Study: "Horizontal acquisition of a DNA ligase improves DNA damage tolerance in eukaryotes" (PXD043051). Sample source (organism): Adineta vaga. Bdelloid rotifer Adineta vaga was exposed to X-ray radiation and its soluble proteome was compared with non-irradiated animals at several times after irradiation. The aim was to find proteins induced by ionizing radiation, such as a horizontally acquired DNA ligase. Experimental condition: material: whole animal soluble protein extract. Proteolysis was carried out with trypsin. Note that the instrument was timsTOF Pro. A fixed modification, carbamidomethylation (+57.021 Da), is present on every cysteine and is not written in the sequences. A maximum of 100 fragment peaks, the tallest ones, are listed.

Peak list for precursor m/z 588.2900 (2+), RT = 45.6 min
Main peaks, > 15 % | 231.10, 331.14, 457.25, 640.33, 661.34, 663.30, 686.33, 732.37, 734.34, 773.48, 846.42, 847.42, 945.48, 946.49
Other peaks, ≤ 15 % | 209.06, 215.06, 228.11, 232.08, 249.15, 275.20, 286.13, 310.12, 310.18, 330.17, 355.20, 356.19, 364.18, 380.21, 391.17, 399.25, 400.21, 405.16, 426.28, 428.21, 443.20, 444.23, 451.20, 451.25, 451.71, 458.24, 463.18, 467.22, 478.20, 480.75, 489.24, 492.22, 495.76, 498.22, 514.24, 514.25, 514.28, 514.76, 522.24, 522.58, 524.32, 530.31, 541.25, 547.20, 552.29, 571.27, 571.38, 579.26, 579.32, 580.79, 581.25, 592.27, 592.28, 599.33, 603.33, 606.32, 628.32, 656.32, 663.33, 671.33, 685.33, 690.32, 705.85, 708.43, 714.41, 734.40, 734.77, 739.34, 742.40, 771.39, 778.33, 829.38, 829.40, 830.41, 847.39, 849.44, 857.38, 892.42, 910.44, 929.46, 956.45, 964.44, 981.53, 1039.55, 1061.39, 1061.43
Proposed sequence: TEVNAGFFYK - 0.99
PTMs: none
Chemical formula: C56H78N12O16
Share of listed intensity explained: 35%
Precursor neutral mass: 1174.565 Da
Residues whose order the peaks leave open: T1-E2, G6-F7, Y9-K10
Peak annotations: b2 = 231.10 | y2 = 310.18 | b3 = 330.17 | y3 = 457.25 | b5-NH3 = 498.22 | y5 = 661.34 | y6 = 732.37 | y7-NH3 = 829.40 | y7 = 846.42 | y8 = 945.48 | y8 M+1 = 946.49
Likely co-fragmented peptide: ACVLAAAWCR (2+), giving b2 = 232.08 | b3 = 331.14 | b4 = 444.23 | y4 = 592.27 | y5 = 663.30 | y6 = 734.34 | y7 = 847.42